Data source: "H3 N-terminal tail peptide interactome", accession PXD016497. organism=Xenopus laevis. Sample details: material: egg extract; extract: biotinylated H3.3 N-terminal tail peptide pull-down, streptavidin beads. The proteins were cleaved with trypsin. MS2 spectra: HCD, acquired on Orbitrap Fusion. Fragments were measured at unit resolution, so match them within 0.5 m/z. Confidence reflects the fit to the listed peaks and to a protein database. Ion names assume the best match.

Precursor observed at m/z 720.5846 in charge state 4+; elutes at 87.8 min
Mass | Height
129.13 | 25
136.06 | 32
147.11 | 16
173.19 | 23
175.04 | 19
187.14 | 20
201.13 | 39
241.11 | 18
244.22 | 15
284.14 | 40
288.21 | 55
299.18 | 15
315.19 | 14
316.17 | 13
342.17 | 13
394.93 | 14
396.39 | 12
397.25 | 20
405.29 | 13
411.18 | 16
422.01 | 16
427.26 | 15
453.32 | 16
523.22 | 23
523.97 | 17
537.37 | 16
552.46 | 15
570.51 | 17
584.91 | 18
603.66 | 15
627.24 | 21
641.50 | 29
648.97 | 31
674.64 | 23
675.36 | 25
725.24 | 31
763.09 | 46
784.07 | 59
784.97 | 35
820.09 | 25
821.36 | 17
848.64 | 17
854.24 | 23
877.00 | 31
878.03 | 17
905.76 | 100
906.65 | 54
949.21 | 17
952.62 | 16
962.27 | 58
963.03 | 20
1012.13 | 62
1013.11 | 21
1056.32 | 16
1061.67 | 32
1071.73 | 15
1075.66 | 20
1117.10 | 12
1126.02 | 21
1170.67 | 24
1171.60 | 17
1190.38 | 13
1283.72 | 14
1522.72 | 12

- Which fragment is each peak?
  147.11,y1
422.01,y3
537.37,y4
1170.67,y9
1283.72,y10
784.07,y12 2+
523.22,y12 3+
848.64,y13 2+
241.11,b4 2+
725.24,b6
854.24,b7
1056.32,b9
905.76,b15 2+
820.09,b20 3+
187.14,a2
1171.60,y9 M+1

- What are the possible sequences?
  TLHEDEESDQEPWLTAFWKDFQK
How sure: firm, 99%

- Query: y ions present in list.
  y1, y3, y4, y9, y10, y12 and y13.

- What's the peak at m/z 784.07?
  The m/z 784.07 peak is y12 2+, meaning the last 12 residues (PWLTAFWKDFQK), charge 2+.